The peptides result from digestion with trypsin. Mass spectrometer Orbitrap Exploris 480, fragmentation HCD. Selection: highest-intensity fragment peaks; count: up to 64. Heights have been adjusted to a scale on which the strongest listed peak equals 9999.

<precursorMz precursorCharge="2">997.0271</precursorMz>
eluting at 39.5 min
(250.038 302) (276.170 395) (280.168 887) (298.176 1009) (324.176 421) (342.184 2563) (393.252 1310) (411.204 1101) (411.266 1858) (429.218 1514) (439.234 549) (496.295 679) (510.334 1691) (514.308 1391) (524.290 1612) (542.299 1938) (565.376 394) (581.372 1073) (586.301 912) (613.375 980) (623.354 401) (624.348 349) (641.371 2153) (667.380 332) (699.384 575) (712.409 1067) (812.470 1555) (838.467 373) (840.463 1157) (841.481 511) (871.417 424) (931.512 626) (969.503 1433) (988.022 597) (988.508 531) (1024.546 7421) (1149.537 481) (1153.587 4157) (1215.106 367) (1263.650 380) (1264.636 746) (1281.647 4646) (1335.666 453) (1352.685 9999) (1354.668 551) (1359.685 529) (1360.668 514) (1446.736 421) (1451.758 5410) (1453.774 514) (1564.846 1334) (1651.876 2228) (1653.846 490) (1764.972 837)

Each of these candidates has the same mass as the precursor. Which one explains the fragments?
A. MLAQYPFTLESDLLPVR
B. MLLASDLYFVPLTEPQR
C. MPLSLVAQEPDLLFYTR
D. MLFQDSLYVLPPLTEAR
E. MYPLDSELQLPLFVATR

C. Matched b and y ions stand at 1 for A, 3 for B, 21 for C, 1 for D and 2 for E.

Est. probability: 99%
Ions assigned: 1352.685: y(11); 1024.546: y(8); 1451.758: y(12); 1281.647: y(10); 1153.587: y(9); 342.184: b(3); 1651.876: y(14); 641.371: b(6); 542.299: b(5); 510.334: int(PLSLV); 524.290: b(5)-H2O; 812.470: y(6); 429.218: b(4); 969.503: b(9); 514.308: a(5); 1564.846: y(13); 840.463: b(8); 411.204: b(4)-H2O; 581.372: int(PLSLVA); 712.409: b(7); 298.176: int(PLS); 613.375: a(6); 586.301: y(4); 280.168: int(PLS-H2O); 1764.972: y(15); 1264.636: y(10)-NH3; 931.512: y(16)^2; 988.022: precursor-H2O^2; 699.384: y(5); 439.234: y(3); 988.508: precursor-NH3^2; 1335.666: y(11)-NH3; 324.176: b(3)-H2O; 623.354: b(6)-H2O; 276.170: y(2); 1263.650: y(10)-H2O